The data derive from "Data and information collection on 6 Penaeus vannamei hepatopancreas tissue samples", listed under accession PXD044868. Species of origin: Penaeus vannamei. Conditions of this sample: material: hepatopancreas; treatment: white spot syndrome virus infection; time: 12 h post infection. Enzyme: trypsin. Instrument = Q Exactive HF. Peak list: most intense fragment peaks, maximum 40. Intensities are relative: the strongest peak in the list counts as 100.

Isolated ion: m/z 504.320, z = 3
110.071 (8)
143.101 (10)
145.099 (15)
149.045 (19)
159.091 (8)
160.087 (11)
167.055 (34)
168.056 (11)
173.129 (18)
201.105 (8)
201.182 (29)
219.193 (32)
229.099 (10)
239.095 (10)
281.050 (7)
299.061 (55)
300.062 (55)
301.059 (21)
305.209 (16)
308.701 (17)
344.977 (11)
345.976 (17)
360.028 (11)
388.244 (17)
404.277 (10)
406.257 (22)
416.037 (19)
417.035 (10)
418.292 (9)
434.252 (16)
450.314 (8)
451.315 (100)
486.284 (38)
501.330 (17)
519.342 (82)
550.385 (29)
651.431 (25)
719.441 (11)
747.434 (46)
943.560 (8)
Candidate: (+304.21)-TLPMLTVK(+304.21) [confident]
Theoretical neutral mass: 1509.9414 Da; Matched intensity: 40%; Cleavages seen: 6 of 7; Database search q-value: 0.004; Source protein: leucine--tRNA ligase (C7M84_003615, A0A423TMN7); Specificity: one end was not made by the enzyme
Annotated peaks: 451.315 is y1; 519.342 is b2; 747.434 is b4; 550.385 is y2; 651.431 is y3; 406.257 is b1; 501.330 is b2-H2O; 305.209 is intact tag; 719.441 is a4; 943.560 is b6-H2O